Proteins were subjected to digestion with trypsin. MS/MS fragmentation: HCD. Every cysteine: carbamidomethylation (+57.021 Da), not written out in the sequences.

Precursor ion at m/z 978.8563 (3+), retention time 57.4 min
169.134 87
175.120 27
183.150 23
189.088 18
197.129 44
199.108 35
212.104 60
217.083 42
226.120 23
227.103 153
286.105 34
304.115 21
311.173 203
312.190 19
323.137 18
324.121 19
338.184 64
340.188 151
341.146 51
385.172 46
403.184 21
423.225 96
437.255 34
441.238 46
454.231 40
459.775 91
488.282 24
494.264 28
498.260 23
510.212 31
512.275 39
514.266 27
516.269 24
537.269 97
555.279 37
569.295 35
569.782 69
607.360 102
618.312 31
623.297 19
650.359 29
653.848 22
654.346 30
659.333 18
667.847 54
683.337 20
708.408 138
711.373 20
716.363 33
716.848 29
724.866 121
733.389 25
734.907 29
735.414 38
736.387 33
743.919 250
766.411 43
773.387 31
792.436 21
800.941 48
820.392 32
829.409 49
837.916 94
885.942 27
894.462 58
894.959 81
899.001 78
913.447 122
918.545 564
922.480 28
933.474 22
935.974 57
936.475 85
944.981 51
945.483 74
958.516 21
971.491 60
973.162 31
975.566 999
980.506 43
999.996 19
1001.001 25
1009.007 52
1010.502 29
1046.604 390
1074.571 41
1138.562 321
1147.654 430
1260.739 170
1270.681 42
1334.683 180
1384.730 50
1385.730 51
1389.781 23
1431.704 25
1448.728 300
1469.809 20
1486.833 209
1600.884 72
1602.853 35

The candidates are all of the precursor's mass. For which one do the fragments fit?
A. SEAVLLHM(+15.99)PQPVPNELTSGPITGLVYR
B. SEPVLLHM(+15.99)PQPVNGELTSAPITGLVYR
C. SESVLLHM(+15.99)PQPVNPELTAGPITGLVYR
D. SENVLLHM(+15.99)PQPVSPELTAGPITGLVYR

The answer is C. The counts of b and y ions that match are 12 for A, 9 for B, 38 for C and 24 for D.

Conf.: 99%
Ion assignments: 175.120 [y1 +R], 338.184 [y2 +Y], 437.255 [y3 +V], 607.360 [y5 +GL], 708.408 [y6 +T], 918.545 [y8 +PI], 459.775 [y8^2+], 975.566 [y9 +G], 488.282 [y9^2+], 1046.604 [y10 +A], 1147.654 [y11 +T], 1260.739 [y12 +L], 1389.781 [y13 +E], 1486.833 [y14 +P], 743.919 [y14^2+], 1600.884 [y15 +N], 800.941 [y15^2+], 899.001 [y17^2+ +PV], 217.083 [b2 +SE], 304.115 [b3 +S], 403.184 [b4 +V], 516.269 [b5 +L], 766.411 [b7 +LH], 913.447 [b8 +M(+15.99)], 1010.502 [b9 +P], 1138.562 [b10 +Q], 569.782 [b10^2+], 618.312 [b11^2+ +P], 1334.683 [b12 +V], 667.847 [b12^2+], 1448.728 [b13 +N], 724.866 [b13^2+], 773.387 [b14^2+ +P], 837.916 [b15^2+ +E], 894.462 [b16^2+ +L], 944.981 [b17^2+ +T], 980.506 [b18^2+ +A], 1009.007 [b19^2+ +G], 1469.809 [y14-NH3], 735.414 [y14-NH3^2+], 792.436 [y15-NH3^2+], 286.105 [b3-H2O], 385.172 [b4-H2O], 498.260 [b5-H2O], 1270.681 [b12-CH4SO], 659.333 [b12-NH3^2+], 1384.730 [b13-CH4SO], 1431.704 [b13-NH3], 829.409 [b15-NH3^2+], 885.942 [b16-NH3^2+], 935.974 [b17-H2O^2+], 936.475 [b17-NH3^2+], 971.491 [b18-H2O^2+], 189.088 [a2], 169.134 [int PV-CO], 197.129 [int PV], 199.108 [int PE-CO], 212.104 [int NP], 226.120 [int PQ], 227.103 [int PE], 311.173 [int PVN], 323.137 [int NPE-H2O], 340.188 [int PEL], 341.146 [int NPE], 441.238 [int PELT], 454.231 [int NPEL], 510.212 [int HM(+15.99)PQ], 512.275 [int PELTA], 537.269 [int PVNPE], 569.295 [int PELTAG], 894.959 [b16^2+ 13C], 945.483 [b17^2+ 13C], 1385.730 [b13-CH4SO 13C]